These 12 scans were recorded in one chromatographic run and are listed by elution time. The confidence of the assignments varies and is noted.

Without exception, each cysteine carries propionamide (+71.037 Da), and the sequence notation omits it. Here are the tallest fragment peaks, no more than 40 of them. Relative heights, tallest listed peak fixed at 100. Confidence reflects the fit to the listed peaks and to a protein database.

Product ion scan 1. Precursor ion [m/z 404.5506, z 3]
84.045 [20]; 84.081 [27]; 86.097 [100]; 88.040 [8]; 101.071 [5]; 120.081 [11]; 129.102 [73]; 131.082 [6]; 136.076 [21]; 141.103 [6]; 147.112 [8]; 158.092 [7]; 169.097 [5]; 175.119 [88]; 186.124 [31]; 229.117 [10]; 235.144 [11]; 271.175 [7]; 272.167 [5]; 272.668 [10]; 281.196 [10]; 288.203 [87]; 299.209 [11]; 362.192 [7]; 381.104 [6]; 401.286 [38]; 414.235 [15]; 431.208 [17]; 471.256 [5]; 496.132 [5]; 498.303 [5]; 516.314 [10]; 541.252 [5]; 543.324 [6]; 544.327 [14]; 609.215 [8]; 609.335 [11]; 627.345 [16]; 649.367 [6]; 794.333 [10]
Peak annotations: y1 +R (175.12), y2 +I (288.20), y3 +L (401.29), y4 +D (516.31), y5 +Q(-17.03) (627.35), b2 +GK (186.12), b3 +L (299.21), b4 +D (414.24), b5 +G (471.26), y1-NH3 (158.09), y2-NH3 (271.18), y4-H2O (498.30), y5-H2O (609.34), y6-H2O^2 (362.19), b2-NH3 (169.10), b3-H2O (281.20), b3-H2O^2 (141.10), b8-NH3 (794.33), int. LD (229.12), imm K-NH3 (84.08), imm L/I (86.10), imm D (88.04)
Putative IDs:
#1 GKLDGNQ(-17.03)DLIR (confidence 50%)
#2 GKLDGN(-17.03)QDLIR (confidence 25%)
Same sequence; the site is what is uncertain.

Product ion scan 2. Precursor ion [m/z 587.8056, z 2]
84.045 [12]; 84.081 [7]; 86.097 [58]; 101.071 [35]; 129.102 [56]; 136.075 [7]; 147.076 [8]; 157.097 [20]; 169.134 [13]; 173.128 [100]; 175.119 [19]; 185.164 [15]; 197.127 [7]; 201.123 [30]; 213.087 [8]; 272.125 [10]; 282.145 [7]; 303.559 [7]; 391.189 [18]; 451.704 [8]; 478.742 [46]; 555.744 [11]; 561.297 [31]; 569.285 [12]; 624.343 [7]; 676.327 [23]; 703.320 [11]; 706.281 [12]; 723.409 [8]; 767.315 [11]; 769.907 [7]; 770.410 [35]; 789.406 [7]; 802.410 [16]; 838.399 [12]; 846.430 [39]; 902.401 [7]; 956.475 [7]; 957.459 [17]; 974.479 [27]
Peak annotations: y1 +R (175.12), y3 +SE (391.19), y5 +GL (561.30), y6 +D (676.33), y7 +L (789.41), y8 +G (846.43), y9 +Q (974.48), b2 +TV (201.12), y9-H2O (956.48), y9-NH3 (957.46), y9-H2O^2 (478.74), a2 (173.13), imm E-H2O (84.05), imm L/I (86.10), imm Q (101.07)
Putative IDs:
#1 TVQGLDGLSER (confidence 99%)
Error: -2.0 ppm; Intensity explained: 59%; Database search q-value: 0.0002; Protein match: Fructose-bisphosphate aldolase B (ALDOB, Q3T0S5)

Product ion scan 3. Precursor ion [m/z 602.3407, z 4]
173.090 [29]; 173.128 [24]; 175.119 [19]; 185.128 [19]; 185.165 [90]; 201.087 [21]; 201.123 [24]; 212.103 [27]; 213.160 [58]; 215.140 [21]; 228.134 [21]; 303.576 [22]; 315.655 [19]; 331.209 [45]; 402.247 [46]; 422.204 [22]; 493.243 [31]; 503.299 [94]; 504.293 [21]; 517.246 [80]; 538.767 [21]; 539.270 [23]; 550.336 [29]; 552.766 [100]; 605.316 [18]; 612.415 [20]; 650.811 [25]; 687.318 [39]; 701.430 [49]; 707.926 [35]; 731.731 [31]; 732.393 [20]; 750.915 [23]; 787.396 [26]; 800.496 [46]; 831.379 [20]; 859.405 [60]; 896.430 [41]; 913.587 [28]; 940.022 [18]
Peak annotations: y1 +R (175.12), y3 +GV (331.21), y4 +A (402.25), y5 +T (503.30), y7 +VV (701.43), y8 +V (800.50), y9 +I (913.59), y14^2 (707.93), y18^2 (940.02), y21^3 +ADK (731.73), b2 +IV (213.16), b7-H2O (787.40), a2 (185.17), int. TA (173.09), int. VT-CO (173.13), int. VT (201.12), int. AGV (228.13)
Putative IDs:
#1 IVADKDYSVTANSKIVVVTAGVR isolated at M+1 (confidence 90%)
Intensity explained: 49%; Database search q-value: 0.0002; Protein match: L-lactate dehydrogenase B chain (LDHB, Q5E9B1)

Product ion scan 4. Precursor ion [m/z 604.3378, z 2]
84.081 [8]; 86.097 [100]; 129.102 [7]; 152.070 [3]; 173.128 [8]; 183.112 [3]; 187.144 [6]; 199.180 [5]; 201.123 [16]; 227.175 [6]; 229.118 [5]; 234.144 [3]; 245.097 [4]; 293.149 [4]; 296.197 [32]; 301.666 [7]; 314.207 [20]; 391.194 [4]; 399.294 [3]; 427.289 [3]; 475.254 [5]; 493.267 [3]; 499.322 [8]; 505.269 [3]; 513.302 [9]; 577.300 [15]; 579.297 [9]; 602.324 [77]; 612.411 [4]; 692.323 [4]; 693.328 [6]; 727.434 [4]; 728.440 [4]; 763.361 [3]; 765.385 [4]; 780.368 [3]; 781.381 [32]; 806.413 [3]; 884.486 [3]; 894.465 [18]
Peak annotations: nothing assigned
Putative IDs: none found

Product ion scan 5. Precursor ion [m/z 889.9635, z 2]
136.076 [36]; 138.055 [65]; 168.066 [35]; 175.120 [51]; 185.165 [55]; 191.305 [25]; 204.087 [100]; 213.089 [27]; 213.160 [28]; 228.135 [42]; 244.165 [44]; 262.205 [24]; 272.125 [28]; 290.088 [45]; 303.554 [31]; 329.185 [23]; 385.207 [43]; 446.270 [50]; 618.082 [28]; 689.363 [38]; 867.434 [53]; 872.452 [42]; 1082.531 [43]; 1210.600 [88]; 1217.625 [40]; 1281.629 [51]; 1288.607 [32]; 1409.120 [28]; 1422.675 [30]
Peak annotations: y1 +R (175.12), y4 +GLT (446.27), y6 +QN(+0.98) (689.36), y9 +FM(+15.99)V (1082.53), y10 +Q (1210.60), y11 +A (1281.63), b2 +IV (213.16), b4 +GD (385.21), y11-CH4SO (1217.63), a2 (185.17), int. VGD (272.13)
Putative IDs:
#1 IVGDLAQFM(+15.99)VQN(+0.98)GLTR (confidence 98%)
Error: +5.2 ppm; Intensity explained: 42%; Protein match: Pyruvate carboxylase, mitochondrial (PC, Q29RK2)

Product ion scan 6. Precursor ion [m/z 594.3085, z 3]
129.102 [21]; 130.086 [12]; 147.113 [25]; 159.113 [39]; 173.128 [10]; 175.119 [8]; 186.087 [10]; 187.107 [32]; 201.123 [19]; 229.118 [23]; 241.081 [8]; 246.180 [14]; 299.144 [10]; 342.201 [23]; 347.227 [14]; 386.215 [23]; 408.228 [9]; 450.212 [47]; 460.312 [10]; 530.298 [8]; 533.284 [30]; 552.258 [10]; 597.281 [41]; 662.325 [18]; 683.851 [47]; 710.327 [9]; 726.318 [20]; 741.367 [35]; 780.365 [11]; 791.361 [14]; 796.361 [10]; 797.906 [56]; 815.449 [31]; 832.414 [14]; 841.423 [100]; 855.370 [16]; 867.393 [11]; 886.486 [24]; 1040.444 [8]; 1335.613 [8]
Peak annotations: y1 +K (147.11), y2 +V (246.18), y3 +T (347.23), y4 +L (460.31), y7 +PEE (815.45), y7^2 (408.23), y8 +A (886.49), y12^2 (683.85), y13^2 +D (741.37), y14^2 +L (797.91), y15^2 +S (841.42), b2 +VS (187.11), y1-H2O (129.10), y1-NH3 (130.09), y15-H2O^2 (832.41), a2 (159.11), int. SL-CO (173.13), int. SL (201.12), int. LD (229.12)
Putative IDs:
#1 VSLDVN(-17.03)HFAPEELTVK (confidence 70%)

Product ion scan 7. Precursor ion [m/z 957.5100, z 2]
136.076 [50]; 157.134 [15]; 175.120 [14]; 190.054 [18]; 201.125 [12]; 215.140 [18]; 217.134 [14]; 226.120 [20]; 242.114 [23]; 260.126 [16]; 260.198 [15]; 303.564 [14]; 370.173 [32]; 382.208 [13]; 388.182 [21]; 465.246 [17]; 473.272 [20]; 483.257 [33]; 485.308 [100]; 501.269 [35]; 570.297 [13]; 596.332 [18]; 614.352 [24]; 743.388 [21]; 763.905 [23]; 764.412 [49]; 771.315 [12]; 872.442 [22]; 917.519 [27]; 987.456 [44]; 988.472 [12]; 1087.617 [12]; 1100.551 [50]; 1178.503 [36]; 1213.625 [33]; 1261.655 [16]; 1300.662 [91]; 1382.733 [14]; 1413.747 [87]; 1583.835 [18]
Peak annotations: y2 +LK (260.20), y4 +PQ (485.31), y6 +EE (743.39), y7 +E (872.44), y8 +D (987.46), y9 +L (1100.55), y10 +L (1213.63), y12 +IS (1413.75), y13^2 +I (763.91), y14 +G (1583.84), b3 +TSA (260.13), b5 +AG (388.18), b6 +I (501.27), b7 +I (614.35), b13 (1300.66), b3-H2O (242.11), b5-H2O (370.17), b6-H2O (483.26), b7-H2O (596.33), a6 (473.27), int. IS (201.13), int. PQ (226.12)
Putative IDs:
#1 TSAAGIISLLDEEEPQLK (confidence 99%)
Error: +3.2 ppm; Intensity explained: 68%; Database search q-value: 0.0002; Protein match: ATP-dependent 20 S proteasome activator (Q9TRB0)

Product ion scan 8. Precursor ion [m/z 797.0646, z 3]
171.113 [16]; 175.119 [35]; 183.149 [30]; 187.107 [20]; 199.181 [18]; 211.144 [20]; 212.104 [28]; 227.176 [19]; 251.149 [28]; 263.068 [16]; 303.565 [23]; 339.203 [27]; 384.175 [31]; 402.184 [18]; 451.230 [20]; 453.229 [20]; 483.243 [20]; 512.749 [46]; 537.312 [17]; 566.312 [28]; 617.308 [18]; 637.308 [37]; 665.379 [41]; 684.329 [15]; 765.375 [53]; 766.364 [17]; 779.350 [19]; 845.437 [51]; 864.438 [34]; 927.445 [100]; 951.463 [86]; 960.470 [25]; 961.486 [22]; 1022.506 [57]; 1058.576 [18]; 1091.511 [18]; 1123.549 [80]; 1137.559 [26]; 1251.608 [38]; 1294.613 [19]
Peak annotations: y1 +R (175.12), y3 +FE (451.23), y4 +W (637.31), y5 +Q (765.38), y6 +V (864.44), y7 +S (951.46), y8 +A (1022.51), y9 +T (1123.55), y10 +Q (1251.61), b2 +HL (251.15), b4 +MA (453.23), b5 +L (566.31), b6 +V (665.38), b8 +M(+15.99)D (927.45), b9^2 +P (512.75), b10 +L (1137.56), y10-H2O^2 (617.31), b17-H2O^2 (960.47), int. PL-CO (183.15), int. SV (187.11), int. PL (211.14), int. M(+15.99)D (263.07), int. PLQ (339.20)
Putative IDs:
#1 HLMALVM(+15.99)DPLQTASVQWFER isolated at M+1 (confidence 99%)
Intensity explained: 71%; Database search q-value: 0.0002; Protein match: Adenylosuccinate lyase (ADSL, A3KN12)

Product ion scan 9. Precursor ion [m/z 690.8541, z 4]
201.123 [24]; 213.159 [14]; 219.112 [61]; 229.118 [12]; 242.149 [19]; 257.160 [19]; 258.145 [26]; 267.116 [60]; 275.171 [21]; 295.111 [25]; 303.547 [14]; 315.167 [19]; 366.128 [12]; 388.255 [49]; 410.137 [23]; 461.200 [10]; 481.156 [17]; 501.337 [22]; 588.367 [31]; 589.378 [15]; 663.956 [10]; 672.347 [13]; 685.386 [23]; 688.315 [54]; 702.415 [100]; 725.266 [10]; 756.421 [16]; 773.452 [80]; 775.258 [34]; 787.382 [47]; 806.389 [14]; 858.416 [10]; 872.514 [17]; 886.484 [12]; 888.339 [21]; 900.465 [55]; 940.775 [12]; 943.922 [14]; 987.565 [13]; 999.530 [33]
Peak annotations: y2 +QK (275.17), y3 +L (388.26), y4 +I (501.34), y5 +S (588.37), y6 +N (702.42), y7 +A (773.45), y8 +V (872.51), y16^2 (886.48), b2 +YM (295.11), b3 +D (410.14), b6 +SYD (775.26), b7 +I (888.34), b16^2 (943.92), y2-H2O (257.16), y2-NH3 (258.15), y6-NH3 (685.39), y7-NH3 (756.42), a2 (267.12), int. SL (201.12), int. IV (213.16), int. DI (229.12), int. LQ (242.15), int. NSI (315.17), int. DSY (366.13), int. DSYD (481.16)
Putative IDs:
#1 YMDSYDIVLVKDESLDVANSILQK isolated at M+2 (confidence 99%)
Intensity explained: 66%; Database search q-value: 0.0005

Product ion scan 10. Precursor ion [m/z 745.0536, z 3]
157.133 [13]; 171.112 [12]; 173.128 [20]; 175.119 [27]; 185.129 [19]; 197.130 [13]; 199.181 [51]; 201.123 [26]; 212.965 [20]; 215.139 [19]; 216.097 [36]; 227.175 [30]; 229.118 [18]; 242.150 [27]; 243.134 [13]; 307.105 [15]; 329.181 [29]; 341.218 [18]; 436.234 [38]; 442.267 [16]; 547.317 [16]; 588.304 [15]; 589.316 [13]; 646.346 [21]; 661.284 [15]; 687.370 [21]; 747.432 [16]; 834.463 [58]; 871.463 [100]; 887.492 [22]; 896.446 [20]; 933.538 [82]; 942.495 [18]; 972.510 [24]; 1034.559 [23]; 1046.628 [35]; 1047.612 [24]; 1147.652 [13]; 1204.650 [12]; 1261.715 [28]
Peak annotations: y1 +R (175.12), b2 +AI (185.13), b3 +G (242.15), b4 +V (341.22), b10 (871.46), b11 +A (942.50), a2 (157.13)
Putative IDs:
#1 AIGVLTSGGDAQGM(+15.99)N(+0.98)AAVRAVTR isolated at M+1 (confidence 25%)
#2 QYLSGELEVELTPQGTLAER (confidence 20%)
#3 AIGVLTSGGDAQ(+0.98)GM(+15.99)NAAVRAVTR isolated at M+1 (confidence 5%)
#4 AIGVLTSGGDAQGM(+15.99)NAAVRAVTR isolated at M+2 (confidence 5%)

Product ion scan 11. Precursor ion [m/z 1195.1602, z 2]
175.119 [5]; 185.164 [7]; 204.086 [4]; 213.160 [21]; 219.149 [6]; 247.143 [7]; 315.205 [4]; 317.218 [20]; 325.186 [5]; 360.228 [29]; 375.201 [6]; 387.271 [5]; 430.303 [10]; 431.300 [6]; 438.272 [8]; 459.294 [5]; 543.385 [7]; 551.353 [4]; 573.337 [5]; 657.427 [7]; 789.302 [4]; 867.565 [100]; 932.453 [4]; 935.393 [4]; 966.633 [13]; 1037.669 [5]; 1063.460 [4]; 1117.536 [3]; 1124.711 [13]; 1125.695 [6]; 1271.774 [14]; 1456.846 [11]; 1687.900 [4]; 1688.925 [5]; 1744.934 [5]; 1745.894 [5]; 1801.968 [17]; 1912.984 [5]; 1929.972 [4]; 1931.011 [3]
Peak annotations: y3 +GLK (317.22), y4 +I (430.30), y5 +L (543.39), y6 +N (657.43), y8 +PL (867.57), y9 +V (966.63), y10 +A (1037.67), y11 +S (1124.71), y12 +F (1271.77), y14 +GQ (1456.85), y16 +GC (1687.90), y17 +G (1744.93), y18 +G (1801.97), b2 +VI (213.16), b3 +F (360.23), b4 +V (459.29), b9 (932.45), b11 +GQ (1117.54), y19-NH3 (1912.98), a2 (185.16), a4 (431.30), int. FV-CO (219.15), int. FV (247.14), int. PLN (325.19), int. FVQ (375.20), int. PLNL (438.27), int. PLNLI (551.35)
Putative IDs:
#1 VIFVQGGGCGQFSAVPLNLIGLK isolated at M+1 (confidence 99%)
Intensity explained: 86%; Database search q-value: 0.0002; Protein match: Phosphoserine aminotransferase (PSAT1, A0A3S5ZPF7)

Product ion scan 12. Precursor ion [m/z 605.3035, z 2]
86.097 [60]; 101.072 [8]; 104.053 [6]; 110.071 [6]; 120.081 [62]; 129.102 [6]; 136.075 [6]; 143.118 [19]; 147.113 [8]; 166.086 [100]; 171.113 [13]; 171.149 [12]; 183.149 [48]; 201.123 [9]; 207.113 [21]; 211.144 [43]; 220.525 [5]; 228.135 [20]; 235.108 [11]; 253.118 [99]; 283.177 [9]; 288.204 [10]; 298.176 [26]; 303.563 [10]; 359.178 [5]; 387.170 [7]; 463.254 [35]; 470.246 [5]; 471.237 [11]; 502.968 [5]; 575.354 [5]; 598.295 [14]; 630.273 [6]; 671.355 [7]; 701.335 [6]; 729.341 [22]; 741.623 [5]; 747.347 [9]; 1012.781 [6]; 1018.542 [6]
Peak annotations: y1 +F (166.09), y2 +S (253.12), y4 +PI (463.25), b2 +GL (171.11), b3 +G (228.14), b4 +M (359.18), b8 (747.35), y2-H2O (235.11), b7-H2O (630.27), b8-H2O (729.34), a2 (143.12), int. PI-CO (183.15), int. TV (201.12), int. PI (211.14), int. TVP (298.18), imm L/I (86.10), imm M (104.05), imm F (120.08)
Putative IDs:
#1 GLGMGMTVPISF (confidence 99%)
Error: -0.7 ppm; Intensity explained: 77%; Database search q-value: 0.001

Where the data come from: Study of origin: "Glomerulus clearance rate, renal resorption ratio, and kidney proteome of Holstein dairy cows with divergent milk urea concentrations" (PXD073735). Sample from Bos taurus. The sample: strain: German Holstein; material: kidney cortex and medulla; medium: total mixed ration, 15% crude protein. Peptides were produced with trypsin as the protease. MS instrument: Q Exactive HF.